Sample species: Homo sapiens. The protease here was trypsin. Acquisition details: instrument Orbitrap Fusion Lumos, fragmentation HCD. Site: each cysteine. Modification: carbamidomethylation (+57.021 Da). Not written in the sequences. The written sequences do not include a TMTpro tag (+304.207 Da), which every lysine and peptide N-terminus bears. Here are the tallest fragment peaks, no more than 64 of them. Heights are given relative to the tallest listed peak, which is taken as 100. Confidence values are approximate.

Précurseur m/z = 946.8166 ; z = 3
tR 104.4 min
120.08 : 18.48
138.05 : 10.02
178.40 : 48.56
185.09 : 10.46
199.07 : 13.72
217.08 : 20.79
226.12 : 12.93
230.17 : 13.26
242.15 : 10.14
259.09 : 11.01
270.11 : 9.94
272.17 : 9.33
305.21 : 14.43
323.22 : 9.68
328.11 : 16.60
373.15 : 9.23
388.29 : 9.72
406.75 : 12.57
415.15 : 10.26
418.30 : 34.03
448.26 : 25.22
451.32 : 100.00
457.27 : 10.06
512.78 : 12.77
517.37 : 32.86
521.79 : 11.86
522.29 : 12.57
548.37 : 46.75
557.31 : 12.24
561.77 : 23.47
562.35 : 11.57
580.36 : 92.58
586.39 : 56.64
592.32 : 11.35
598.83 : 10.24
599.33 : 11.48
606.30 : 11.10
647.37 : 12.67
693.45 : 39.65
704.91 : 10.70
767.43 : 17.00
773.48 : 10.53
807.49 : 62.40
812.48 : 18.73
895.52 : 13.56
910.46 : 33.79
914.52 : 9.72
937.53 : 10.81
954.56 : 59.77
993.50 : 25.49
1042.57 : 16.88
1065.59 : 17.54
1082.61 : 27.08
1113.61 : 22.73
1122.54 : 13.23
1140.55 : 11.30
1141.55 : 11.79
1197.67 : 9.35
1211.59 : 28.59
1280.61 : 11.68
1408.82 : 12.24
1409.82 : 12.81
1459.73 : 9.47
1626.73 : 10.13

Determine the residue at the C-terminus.
K = lysine.

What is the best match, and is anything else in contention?
LVS[Phospho]PETEASEESLQFNLEK (confidence 0.99)

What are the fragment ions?
y1 451.32, y2 580.36, y4 807.49, y5 954.56, b3-H3PO4 586.39, y3 693.45, b1 418.30, b5 910.46, b2 517.37, b8 1211.59, y6 1082.61, b6-H2O 993.50, b8-H3PO4 1113.61, internal-SE 217.08, b5-H3PO4 812.48, immonium F 120.08, y6-NH3 1065.59, b7-H3PO4 1042.57, whole tag 305.21, internal-SE-H2O 199.07, b7-H2O 1122.54, b7 M+1 1141.55, b9-H2O 1280.61, y2-H2O 562.35, b7 1140.55, internal-EE 259.09, y5-NH3 937.53, internal-LQ 242.15